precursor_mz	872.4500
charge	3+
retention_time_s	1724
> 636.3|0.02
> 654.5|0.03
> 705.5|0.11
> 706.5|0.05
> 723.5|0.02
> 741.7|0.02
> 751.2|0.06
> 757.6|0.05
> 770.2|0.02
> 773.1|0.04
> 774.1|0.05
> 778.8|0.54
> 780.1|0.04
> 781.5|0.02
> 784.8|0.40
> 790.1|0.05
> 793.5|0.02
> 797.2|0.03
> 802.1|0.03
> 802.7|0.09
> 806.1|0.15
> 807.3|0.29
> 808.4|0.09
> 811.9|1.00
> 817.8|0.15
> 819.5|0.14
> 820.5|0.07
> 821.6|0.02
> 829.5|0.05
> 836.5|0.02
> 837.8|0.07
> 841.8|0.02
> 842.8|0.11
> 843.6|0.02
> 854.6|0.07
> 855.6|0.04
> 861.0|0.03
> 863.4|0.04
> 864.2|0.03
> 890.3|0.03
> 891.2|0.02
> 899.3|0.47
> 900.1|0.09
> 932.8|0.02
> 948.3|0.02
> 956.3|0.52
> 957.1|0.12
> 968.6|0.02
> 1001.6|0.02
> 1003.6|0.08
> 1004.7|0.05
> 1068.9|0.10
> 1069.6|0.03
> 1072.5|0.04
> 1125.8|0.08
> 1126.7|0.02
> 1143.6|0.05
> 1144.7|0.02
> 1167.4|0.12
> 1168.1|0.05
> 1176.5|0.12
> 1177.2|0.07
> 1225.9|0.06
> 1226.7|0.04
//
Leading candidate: TDTERLIGDAAKNQVALNPQNTVF
Confidence in the match: high
Modified residues: none
Elemental formula: C112H183N33O39
Precursor error: -2.6 ppm
Matched intensity: 46%
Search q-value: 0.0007
Protein match: Heat shock 70 kDa protein 1A (HSPA1A, P0DMV8)
Position in protein: 45-68
Protein's organism: Homo sapiens
Neutral mass: 2614.328 Da
Residues whose order the peaks leave open: T1-I7, G8-D9, K12-V15, P19-Q20, N21-T22
Labelled peaks: 705.5 y6 | 706.5 y6 13C | 784.8 b22^3+ | 807.3 b15^2+ | 817.8 b23^3+ | 819.5 y7 | 820.5 y7 13C | 829.5 b7 | 842.8 b16^2+ | 899.3 b17^2+ | 956.3 b18^2+ | 1001.6 b9 | 1003.6 y9 | 1068.9 b20^2+ | 1072.5 b10 | 1143.6 b11 | 1144.7 b11 13C | 1167.4 b22-H2O^2+ | 1176.5 b22^2+

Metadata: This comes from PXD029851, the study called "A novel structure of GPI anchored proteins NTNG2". In terms of species, the sample is from Homo sapiens. Conditions of this sample: strain: Expi293F; material: purified protein from PI-PLC-released cell supernatant; genotype: transient expression of HA-NTNG2; extract: HA affinity purification, in-gel chymotrypsin digest. The proteins underwent chymotrypsin digestion. Acquisition instrument: LTQ Orbitrap Velos. MS2 resolution: low (0.5 m/z tolerance).